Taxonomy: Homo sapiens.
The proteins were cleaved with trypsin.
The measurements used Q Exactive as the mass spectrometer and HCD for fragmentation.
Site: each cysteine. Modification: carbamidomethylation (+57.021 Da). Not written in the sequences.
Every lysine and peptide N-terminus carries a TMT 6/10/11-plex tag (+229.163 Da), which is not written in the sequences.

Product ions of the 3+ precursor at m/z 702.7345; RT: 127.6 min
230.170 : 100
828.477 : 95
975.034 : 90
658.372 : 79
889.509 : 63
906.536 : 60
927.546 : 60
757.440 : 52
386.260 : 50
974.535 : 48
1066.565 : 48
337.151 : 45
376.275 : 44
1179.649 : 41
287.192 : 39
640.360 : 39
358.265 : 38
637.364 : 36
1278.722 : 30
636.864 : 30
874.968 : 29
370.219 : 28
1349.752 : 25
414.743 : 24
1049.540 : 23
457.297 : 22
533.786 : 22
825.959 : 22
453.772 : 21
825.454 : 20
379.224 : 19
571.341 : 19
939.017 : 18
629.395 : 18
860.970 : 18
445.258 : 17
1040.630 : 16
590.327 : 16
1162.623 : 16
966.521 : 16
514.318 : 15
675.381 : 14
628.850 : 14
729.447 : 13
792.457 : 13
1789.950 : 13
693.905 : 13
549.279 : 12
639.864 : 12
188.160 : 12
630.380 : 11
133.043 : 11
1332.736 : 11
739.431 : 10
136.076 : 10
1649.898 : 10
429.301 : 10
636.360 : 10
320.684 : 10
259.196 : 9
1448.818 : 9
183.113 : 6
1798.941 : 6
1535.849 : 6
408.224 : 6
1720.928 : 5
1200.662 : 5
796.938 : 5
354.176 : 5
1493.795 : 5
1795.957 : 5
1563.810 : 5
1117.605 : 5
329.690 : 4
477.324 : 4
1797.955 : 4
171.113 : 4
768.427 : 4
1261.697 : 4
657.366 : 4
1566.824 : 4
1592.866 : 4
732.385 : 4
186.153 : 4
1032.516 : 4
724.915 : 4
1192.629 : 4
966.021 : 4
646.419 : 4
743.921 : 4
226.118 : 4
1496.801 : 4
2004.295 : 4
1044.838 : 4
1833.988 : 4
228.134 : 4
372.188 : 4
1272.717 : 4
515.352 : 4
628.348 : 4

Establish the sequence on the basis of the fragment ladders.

Taking the precursor at m/z 702.7345 with its charge of 3+, we get a neutral mass of 2105.182 Da.

y series from the C-terminal end, starting value H2O + H+ (19.018):
y1 376.275: +357.257 = K(+229.16)
y3 646.419: +270.144 = a gap (could be N + R, in either order)
y5 906.536: +260.117 = a gap (could be L/I + M(+15.99), or P + Y, in either order)
y6 1066.565: +160.029 = C(+57.02)
y7 1179.649: +113.084 = L/I
y8 1278.722: +99.073 = V
y9 1349.752: +71.030 = A
y10 1448.818: +99.066 = V
y11 1535.849: +87.031 = S
y12 1592.866: +57.017 = G
y13 1649.898: +57.032 = G
y14 1720.928: +71.030 = A
Spacing between the final y ion and MH+: 385.26 = a gap (could be R, or G + V, after taking off the terminal +229.16, in either order)

Starting from a proton (1.007), the b series reads from the N-terminus:
b1 287.192: +286.185 = G with the terminal +229.16
b2 386.260: +99.068 = V
b3 457.297: +71.037 = A
b4 514.318: +57.021 = G
b5 571.341: +57.023 = G
b6 658.372: +87.031 = S
b7 757.440: +99.068 = V
b8 828.477: +71.037 = A
b9 927.546: +99.069 = V
b10 1040.630: +113.084 = L/I
b11 1200.662: +160.032 = C(+57.02)

Putting the steps together: GVAGGSVAVLC[gap 260.117][gap 270.144]K. This is not a full sequence. Mass does not tell L from I, so L stands for either.

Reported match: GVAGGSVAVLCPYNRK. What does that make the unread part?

260.117 = PY (calculated 260.116)
270.144 = NR (calculated 270.144)
Total: 2105.182 Da calculated, 2105.182 Da from the precursor.

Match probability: 99%
Marked peaks: 133.04 is immonium C(cam) | 136.08 is immonium Y | 171.11 is int. VA | 228.13 is int. VAG | 230.17 is tag ion | 259.20 is a1+ | 287.19 is b1+ | 358.27 is a2+ | 376.28 is y1+ | 386.26 is b2+ | 429.30 is a3+ | 445.26 is y5-NH3++ | 453.77 is y5++ | 457.30 is b3+ | 514.32 is b4+ | 515.35 is y2-NH3+ | 533.79 is y6++ | 571.34 is b5+ | 590.33 is y7++ | 629.40 is y3-NH3+ | 630.38 is a6+ | 639.86 is y8++ | 640.36 is b6-H2O+ | 646.42 is y3+ | 658.37 is b6+ | 675.38 is y9++ | 724.92 is y10++ | 729.45 is a7+ | 739.43 is b7-H2O+ | 757.44 is b7+ | 768.43 is y11++ | 792.46 is y4-NH3+ | 796.94 is y12++ | 825.45 is y13++ | 825.96 is y13++ isotope | 828.48 is b8+ | 860.97 is y14++ | 889.51 is y5-NH3+ | 906.54 is y5+ | 927.55 is b9+ | 1040.63 is b10+ | 1049.54 is y6-NH3+ | 1066.57 is y6+ | 1162.62 is y7-NH3+ | 1179.65 is y7+ | 1200.66 is b11+ | 1261.70 is y8-NH3+ | 1278.72 is y8+ | 1332.74 is y9-NH3+ | 1349.75 is y9+ | 1448.82 is y10+ | 1535.85 is y11+ | 1592.87 is y12+ | 1649.90 is y13+ | 1720.93 is y14+